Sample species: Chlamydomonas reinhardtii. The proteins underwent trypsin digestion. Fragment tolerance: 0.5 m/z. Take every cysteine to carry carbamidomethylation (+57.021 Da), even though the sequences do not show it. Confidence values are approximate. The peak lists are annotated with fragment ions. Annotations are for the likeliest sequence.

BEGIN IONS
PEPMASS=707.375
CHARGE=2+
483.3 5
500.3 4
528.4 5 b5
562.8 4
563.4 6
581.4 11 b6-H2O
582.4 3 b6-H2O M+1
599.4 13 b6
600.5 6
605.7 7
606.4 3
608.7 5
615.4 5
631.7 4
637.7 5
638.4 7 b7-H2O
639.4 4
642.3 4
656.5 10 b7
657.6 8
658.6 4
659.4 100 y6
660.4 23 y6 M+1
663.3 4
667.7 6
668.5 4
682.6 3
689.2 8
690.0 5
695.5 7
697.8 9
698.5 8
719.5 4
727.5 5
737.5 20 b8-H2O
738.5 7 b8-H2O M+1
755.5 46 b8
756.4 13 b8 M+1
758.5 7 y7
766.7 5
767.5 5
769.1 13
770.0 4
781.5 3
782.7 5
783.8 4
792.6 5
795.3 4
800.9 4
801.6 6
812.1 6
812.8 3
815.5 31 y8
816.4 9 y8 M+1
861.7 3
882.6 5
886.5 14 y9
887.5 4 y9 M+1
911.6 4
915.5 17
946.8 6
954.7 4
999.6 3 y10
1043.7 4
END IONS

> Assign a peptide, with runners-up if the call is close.
TLAELAGVPAGQMR, 99%